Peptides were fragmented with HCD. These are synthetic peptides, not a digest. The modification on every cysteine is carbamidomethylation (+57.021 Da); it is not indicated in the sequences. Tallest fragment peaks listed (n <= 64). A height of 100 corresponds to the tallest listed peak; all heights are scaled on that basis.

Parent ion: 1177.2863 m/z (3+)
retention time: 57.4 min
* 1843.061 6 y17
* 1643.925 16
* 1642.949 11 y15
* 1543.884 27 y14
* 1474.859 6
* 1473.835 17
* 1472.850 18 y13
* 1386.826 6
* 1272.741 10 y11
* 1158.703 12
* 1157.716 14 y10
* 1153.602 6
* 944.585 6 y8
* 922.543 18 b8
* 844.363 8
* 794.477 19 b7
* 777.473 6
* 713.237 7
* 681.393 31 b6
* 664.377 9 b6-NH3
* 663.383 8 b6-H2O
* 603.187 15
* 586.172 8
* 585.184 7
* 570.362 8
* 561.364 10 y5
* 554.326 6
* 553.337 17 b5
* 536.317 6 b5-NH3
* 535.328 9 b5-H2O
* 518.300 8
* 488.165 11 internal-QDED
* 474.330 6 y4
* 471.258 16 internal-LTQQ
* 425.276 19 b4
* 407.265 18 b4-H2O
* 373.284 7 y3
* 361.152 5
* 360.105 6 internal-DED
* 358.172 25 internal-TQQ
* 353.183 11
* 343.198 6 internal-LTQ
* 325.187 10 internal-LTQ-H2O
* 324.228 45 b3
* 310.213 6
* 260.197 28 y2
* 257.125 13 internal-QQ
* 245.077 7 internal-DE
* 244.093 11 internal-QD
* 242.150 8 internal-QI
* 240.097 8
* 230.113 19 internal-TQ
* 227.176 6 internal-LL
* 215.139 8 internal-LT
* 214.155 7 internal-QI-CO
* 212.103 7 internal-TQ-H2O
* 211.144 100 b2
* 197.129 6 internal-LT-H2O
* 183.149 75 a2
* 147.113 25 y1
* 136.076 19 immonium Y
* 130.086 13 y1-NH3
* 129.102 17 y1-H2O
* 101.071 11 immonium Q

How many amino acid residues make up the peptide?
31 residues long.

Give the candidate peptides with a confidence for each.
PLLTQQIQDEDDQYSLVASLDNVRNLSTILK
Probability correct: 99%